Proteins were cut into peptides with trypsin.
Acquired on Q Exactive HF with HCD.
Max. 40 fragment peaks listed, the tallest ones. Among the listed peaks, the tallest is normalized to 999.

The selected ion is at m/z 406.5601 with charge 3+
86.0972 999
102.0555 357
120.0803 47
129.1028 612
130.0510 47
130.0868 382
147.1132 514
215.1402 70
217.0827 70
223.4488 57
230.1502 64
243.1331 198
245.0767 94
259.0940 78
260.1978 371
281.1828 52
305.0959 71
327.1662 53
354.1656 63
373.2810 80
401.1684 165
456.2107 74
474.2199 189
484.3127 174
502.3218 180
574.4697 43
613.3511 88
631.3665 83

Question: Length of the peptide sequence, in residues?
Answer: The peptide has 10 residues.

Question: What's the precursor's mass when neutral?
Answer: 1216.658 Da, the result of (m/z minus 1.00728) times 3.

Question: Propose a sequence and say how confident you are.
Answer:
  TKDELEELLK (confidence 0.99)

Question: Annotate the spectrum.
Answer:
y1 147.11
y2 260.20
y3 373.28
y4 502.32
y5 631.37
b2 230.15
b4 474.22
y1-H2O 129.10
y1-NH3 130.09
y4-H2O 484.31
y5-H2O 613.35
b3-H2O 327.17
b4-H2O 456.21
internal EL-CO 215.14
internal DE-CO 217.08
internal EL 243.13
internal DE 245.08
internal EE 259.09
immonium L/I 86.10
immonium E 102.06

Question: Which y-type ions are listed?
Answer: y1, y2, y3, y4 and y5.

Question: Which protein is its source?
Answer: Pyruvate decarboxylase (SMACR_03488, A0A8S8ZJ11), residues 523 to 532.

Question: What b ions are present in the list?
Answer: b2 and b4.